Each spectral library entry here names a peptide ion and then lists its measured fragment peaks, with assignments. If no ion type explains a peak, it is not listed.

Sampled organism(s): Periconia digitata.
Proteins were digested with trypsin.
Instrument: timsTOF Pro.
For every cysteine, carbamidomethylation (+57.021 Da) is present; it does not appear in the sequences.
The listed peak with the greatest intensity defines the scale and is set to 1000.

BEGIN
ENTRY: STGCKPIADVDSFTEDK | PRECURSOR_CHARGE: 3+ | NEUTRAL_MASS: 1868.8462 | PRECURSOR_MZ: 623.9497
peak_mz, Abund, assignment
391.18, 24, y(3)
408.20, 35, b(8)^2
563.74, 30, y(10)^2
572.77, 43, b(11)^2
631.28, 37, b(6)
639.30, 94, y(5)
724.35, 53, y(13)-NH3^2
726.33, 438, y(6)
744.37, 97, b(7)
812.88, 43, y(14)^2
815.40, 106, b(8)
841.36, 1000, y(7)
930.43, 577, b(9)
940.43, 151, y(8)
1029.49, 124, b(10)
1037.43, 25, y(9)-H2O
1055.44, 251, y(9)
1126.48, 75, y(10)
1213.56, 32, b(12)-H2O
1336.60, 55, y(12)
1663.76, 150, y(15)-H2O
1764.79, 37, y(16)-H2O
1869.83, 329, prec
END
Confidence: 0.99

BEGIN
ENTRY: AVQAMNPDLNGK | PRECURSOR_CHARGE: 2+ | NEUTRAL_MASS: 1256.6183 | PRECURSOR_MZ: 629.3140
peak_mz, Abund, assignment
299.17, 126, b(3)
318.17, 36, y(3)
370.21, 137, b(4)
431.26, 84, y(4)
501.24, 49, b(5)
535.75, 36, y(10)-NH3^2
546.30, 39, y(5)
626.31, 123, y(6)-NH3
643.34, 1000, y(6)
739.37, 34, y(7)-H2O
740.35, 65, y(7)-NH3
757.38, 743, y(7)
888.42, 590, y(8)
941.46, 55, y(9)-H2O
959.46, 822, y(9)
1069.50, 447, y(10)-H2O
1070.49, 209, y(10)-NH3
1087.51, 459, y(10)
END
Confidence: 0.99

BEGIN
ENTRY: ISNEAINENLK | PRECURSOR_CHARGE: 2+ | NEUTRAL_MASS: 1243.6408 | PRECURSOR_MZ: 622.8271
peak_mz, Abund, assignment
444.20, 73, b(4)
515.23, 122, b(5)
611.30, 88, b(6)-NH3
617.32, 459, y(5)
628.33, 159, b(6)
730.40, 835, y(6)
742.37, 62, b(7)
801.45, 1000, y(7)
930.48, 303, y(8)
1026.50, 73, y(9)-H2O
1044.53, 590, y(9)
1114.54, 225, y(10)-NH3
1131.56, 827, y(10)
END
Confidence: 0.99